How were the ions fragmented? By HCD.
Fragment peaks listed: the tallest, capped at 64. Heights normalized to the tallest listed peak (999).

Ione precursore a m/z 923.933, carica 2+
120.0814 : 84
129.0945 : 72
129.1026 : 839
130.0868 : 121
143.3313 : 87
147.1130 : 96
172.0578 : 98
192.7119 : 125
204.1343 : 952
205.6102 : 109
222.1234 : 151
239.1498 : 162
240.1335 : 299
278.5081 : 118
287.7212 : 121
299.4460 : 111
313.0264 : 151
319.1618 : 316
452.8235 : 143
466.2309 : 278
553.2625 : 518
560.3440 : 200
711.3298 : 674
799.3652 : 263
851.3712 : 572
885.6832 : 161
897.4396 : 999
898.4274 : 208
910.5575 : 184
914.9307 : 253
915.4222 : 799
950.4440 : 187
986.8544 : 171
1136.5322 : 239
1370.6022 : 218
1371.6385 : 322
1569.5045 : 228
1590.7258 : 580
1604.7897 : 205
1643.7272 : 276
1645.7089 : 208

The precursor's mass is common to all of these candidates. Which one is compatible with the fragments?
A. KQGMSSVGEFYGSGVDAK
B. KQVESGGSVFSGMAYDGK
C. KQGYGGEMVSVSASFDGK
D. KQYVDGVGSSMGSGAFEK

Answer C: KQGYGGEMVSVSASFDGK.

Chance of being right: 99%
What each peak is: 147.1130 (y1 +K); 204.1343 (y2 +G); 319.1618 (y3 +D); 466.2309 (y4 +F); 553.2625 (y5 +S); 711.3298 (y7 +SA); 897.4396 (y9 +SV); 1590.7258 (y16); 851.3712 (b8); 950.4440 (b9 +V); 1136.5322 (b11 +SV); 1643.7272 (b16); 129.1026 (y1-H2O); 130.0868 (y1-NH3); 239.1498 (b2-H2O); 240.1335 (b2-NH3); 914.9307 (p-H2O^2); 915.4222 (p-NH3^2); 120.0814 (immonium F)